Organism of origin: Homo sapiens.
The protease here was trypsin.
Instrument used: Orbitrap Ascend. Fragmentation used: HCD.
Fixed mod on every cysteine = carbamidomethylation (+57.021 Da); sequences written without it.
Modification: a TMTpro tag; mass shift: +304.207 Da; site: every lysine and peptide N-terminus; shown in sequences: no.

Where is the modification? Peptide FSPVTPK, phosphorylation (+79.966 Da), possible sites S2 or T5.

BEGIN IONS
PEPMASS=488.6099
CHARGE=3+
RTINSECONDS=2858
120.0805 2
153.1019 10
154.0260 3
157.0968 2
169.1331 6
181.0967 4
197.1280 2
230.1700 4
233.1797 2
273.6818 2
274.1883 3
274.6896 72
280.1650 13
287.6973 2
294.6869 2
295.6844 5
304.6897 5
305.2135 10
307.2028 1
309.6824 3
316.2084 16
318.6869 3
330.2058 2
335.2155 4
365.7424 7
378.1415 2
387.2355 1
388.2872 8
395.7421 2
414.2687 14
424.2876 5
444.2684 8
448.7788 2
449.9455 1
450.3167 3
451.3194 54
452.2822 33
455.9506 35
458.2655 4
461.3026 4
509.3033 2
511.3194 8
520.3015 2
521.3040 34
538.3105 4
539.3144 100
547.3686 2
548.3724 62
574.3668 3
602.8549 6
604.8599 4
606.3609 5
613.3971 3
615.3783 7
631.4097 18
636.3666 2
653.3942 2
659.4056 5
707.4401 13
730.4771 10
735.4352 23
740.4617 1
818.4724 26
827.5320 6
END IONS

The peptide is FSPVT(+79.97)PK, with the modification on T5. Evidence: b2 at 539.3144, b3 at 636.3666 and b4 at 735.4352. Fits T5. Does not fit S2.

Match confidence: secure
What each peak is:
b2: 539.31
y2(2+): 274.69
y2: 548.37
y1: 451.32
precursor-H3PO4(3+): 455.95
b2-H2O: 521.30
b1: 452.28
b5-H3PO4: 818.47
b4: 735.44
y3-H3PO4: 631.41
y3-H3PO4(2+): 316.21
y5-H3PO4(2+): 414.27
a4: 707.44
cleaved tag: 305.21
y4-H3PO4: 730.48
a2: 511.32
y4-H3PO4(2+): 365.74
int(PV-CO): 169.13
y5-H3PO4: 827.53
a1: 424.29
int(PV): 197.13
b3: 636.37
immonium F: 120.08
int(PVT(+79.97)): 378.14